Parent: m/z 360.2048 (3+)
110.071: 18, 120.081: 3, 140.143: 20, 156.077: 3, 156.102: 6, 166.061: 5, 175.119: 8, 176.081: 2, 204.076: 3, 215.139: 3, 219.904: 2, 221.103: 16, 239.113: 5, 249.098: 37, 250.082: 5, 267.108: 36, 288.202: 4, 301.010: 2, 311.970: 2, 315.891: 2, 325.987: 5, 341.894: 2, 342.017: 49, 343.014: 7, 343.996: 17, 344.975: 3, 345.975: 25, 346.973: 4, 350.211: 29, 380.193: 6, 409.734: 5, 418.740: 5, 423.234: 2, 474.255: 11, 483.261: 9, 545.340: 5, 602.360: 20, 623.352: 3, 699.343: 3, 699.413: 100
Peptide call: IEHPGGK(lac)LR
Conf.: probable
PTMs: lactylation on K7; Elemental formula: C47H79N15O14; Calculated mass: 1077.5931 Da; Precursor mass error: -0.5 ppm; Bonds covered: 7 of 8; Neutral mass: 1077.593 Da
Identified fragments:
110.071: 18 [immonium H], 120.081: 3 [none], 140.143: 20 [none], 156.077: 3 [none], 156.102: 6 [none], 166.061: 5 [none], 175.119: 8 [y1], 176.081: 2 [none], 204.076: 3 [none], 215.139: 3 [a2], 219.904: 2 [none], 221.103: 16 [none], 239.113: 5 [internal EH-CO], 249.098: 37 [internal EH-H2O], 250.082: 5 [none], 267.108: 36 [internal EH], 288.202: 4 [y2], 301.010: 2 [none], 311.970: 2 [none], 315.891: 2 [none], 325.987: 5 [none], 341.894: 2 [none], 342.017: 49 [none], 343.014: 7 [none], 343.996: 17 [none], 344.975: 3 [none], 345.975: 25 [none], 346.973: 4 [none], 350.211: 29 [y6++], 380.193: 6 [b3], 409.734: 5 [none], 418.740: 5 [y7++], 423.234: 2 [none], 474.255: 11 [y8-H2O++], 483.261: 9 [y8++], 545.340: 5 [y4], 602.360: 20 [y5], 623.352: 3 [none], 699.343: 3 [none], 699.413: 100 [y6]

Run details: Sample from Frankliniella sp. BIOUG14947-G11. Sample details: material: whole insect; extract: anti-lactyllysine immunoaffinity enrichment. The sample was digested using trypsin. Data were collected with HCD fragmentation on Q Exactive HF.